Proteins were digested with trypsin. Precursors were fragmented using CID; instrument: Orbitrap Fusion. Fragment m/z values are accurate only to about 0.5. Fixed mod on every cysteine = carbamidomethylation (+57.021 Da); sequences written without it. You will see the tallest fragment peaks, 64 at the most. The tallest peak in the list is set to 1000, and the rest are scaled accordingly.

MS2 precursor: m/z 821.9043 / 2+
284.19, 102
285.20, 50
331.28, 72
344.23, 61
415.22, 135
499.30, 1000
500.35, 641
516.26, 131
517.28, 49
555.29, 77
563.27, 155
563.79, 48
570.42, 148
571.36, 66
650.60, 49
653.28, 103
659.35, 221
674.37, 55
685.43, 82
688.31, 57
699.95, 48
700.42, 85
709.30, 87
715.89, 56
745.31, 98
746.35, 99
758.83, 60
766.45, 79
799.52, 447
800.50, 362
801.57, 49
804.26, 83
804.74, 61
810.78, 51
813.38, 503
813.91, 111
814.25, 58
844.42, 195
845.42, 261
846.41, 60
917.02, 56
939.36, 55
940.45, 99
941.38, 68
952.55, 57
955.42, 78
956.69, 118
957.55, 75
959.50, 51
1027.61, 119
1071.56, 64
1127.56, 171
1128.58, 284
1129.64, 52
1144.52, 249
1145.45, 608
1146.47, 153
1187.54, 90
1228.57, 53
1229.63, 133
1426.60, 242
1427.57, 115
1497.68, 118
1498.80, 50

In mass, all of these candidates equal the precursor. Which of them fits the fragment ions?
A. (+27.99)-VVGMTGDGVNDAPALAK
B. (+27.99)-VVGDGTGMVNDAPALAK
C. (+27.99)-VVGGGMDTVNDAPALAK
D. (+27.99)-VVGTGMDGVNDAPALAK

(+27.99)-VVGMTGDGVNDAPALAK, option A.

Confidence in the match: probable, 90%
Marked peaks:
331.28	y3+
499.30	y5+
570.42	y6+
685.43	y7+
799.52	y8+
955.42	y10+
1127.56	y12+
1228.57	y13+
284.19	b3+
415.22	b4+
516.26	b5+
688.31	b7+
745.31	b8+
844.42	b9+
1144.52	b12+
699.95	y15-H2O++
1497.68	y16-H2O+
555.29	b6-H2O+
940.45	b10-H2O+
813.38	p-H2O++
517.28	b5+ isotope
571.36	y6+ isotope